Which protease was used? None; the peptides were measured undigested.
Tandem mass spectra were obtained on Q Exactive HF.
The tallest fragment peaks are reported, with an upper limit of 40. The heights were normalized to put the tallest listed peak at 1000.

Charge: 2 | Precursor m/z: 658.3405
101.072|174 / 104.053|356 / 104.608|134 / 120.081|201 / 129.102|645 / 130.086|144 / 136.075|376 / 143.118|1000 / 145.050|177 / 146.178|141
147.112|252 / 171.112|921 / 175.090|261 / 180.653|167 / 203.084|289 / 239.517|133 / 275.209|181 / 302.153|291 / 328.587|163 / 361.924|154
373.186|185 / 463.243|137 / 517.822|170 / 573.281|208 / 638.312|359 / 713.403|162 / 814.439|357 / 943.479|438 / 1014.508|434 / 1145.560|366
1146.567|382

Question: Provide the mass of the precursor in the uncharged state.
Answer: With 1.00728 as the proton mass, (m/z − 1.00728) × 2 = 1314.666 Da.

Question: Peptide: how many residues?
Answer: 12 amino acid residues.

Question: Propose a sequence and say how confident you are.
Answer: AVMAESAFSFKK (99%)

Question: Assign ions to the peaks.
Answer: 104.053 [immonium M], 120.081 [immonium F], 129.102 [y1-H2O], 130.086 [y1-NH3], 143.118 [a2], 147.112 [y1], 171.112 [b2], 175.090 [internal MA-CO], 203.084 [internal MA], 275.209 [y2], 302.153 [b3], 373.186 [b4], 463.243 [y8-H2O 2+], 573.281 [y10 2+], 814.439 [y7], 943.479 [y8], 1014.508 [y9], 1145.560 [y10], 1146.567 [y10 isotope]

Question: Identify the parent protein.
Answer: COP9 signalosome complex subunit 8 (COPS8, Q99627), residues 4 to 15.

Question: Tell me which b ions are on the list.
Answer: b2, b3 and b4.

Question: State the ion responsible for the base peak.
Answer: mz=143.118; ion=a2; description=the first 2 residues (AV), charge 1+, minus CO

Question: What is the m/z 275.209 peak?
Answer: mz=275.209; ion=y2; description=the last 2 residues (KK), charge 1+